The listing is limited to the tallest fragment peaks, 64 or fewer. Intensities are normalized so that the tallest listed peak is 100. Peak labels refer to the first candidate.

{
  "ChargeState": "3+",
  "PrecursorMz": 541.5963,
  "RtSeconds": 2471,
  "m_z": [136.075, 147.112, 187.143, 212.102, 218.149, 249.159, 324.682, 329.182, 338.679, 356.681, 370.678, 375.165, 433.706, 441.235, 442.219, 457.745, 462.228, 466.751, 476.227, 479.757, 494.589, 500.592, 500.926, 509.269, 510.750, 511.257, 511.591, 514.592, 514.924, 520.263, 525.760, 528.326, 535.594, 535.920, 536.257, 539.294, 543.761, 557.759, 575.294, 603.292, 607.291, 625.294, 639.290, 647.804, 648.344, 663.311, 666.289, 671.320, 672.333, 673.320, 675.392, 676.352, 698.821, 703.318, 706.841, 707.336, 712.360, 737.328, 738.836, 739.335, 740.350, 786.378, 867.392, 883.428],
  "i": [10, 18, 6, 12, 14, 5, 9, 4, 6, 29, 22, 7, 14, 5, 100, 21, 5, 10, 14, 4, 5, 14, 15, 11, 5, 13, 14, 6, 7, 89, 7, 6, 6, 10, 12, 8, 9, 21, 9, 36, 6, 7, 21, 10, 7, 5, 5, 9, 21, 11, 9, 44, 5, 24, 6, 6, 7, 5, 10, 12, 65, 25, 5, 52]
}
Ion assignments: 147.112 y1, 218.149 y2, 509.269 y4, 672.333 y5, 786.378 y6, 883.428 y7, 442.219 y7++, 510.750 y8++, 603.292 b5, 740.350 b6, 370.678 b6++, 476.227 b8++, 557.759 b9++, 639.290 b10++, 703.318 b11++, 738.836 b12++, 329.182 y3-NH3, 433.706 y7-NH3++, 539.294 b5-CH4SO, 676.352 b6-CH4SO, 575.294 a5, 712.360 a6, 520.263 p-CH4SO+++, 535.594 p-H2O+++, 535.920 p-NH3+++, 212.102 internal PN, 375.165 internal PNY, 666.289 internal PNYYQ, 737.328 internal PNYYQA, 136.075 imm(Y), 536.257 p-NH3+++ iso1, 739.335 b12++ iso1
Shortlist: {"M[+15.9949]REGIHPNYYQAK": "near certain"}
Modifications: oxidation on M1
Theoretical neutral mass: 1621.7671 Da
Error: -0.0 ppm
Explained intensity: 72%
Taxon: Enterocloster hominis

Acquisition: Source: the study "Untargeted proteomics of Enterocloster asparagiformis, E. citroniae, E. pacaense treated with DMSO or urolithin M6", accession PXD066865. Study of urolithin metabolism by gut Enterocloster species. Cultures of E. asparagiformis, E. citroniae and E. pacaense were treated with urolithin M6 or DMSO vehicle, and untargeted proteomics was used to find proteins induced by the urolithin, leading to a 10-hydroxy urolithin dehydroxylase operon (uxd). Conditions of this sample: material: cell lysate; treatment: vehicle (DMSO); time: 4 h. Peptides were produced with trypsin as the protease. Mass spectrometer: Orbitrap Fusion.